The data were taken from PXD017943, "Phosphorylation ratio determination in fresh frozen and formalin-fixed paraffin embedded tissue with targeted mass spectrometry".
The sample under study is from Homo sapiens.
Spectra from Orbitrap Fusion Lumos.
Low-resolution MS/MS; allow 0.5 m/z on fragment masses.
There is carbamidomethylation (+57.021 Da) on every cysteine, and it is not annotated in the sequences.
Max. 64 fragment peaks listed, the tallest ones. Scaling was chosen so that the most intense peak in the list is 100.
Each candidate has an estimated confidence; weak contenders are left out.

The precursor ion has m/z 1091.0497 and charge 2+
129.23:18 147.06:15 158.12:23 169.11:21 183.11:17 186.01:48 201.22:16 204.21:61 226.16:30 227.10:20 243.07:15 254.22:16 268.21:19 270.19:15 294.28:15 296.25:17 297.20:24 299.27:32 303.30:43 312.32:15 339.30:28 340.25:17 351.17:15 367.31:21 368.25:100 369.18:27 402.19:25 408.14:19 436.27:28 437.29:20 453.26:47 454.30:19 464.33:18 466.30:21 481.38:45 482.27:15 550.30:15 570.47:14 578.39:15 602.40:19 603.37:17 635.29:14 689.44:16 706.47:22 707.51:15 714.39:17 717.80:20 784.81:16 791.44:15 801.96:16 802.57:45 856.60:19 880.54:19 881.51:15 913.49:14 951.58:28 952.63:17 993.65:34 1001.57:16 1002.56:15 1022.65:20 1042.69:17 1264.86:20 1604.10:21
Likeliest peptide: NAIS(+79.97)LPQLNQAAYDSLVVGK
Certainty: 99%
PTMs: phosphorylation on S4 | Chemical formula: C93H154N25O33P | Theoretical neutral mass: 2180.0878 Da | Precursor error: -1.4 ppm | Intensity explained: 41% | Cleavages seen: 12 of 19 | From protein: Cdc42 effector protein 1 (CDC42EP1, Q00587)
Explained peaks: 147.06 -> y1 +K; 204.21 -> y2 +G; 303.30 -> y3 +V; 602.40 -> y6 +SLV; 880.54 -> y8 +YD; 951.58 -> y9 +A; 1022.65 -> y10 +A; 1264.86 -> y12 +NQ; 689.44 -> y13 2+ +L; 801.96 -> y15 2+ +PQ; 299.27 -> b3 +NAI; 466.30 -> b4 +S(+79.97); 129.23 -> y1-H2O; 169.11 -> b2-NH3; 368.25 -> b4-H3PO4; 481.38 -> b5-H3PO4; 578.39 -> b6-H3PO4; 706.47 -> b7-H3PO4; 158.12 -> a2; 369.18 -> b4-H3PO4 isotope; 482.27 -> b5-H3PO4 isotope; 952.63 -> y9 isotope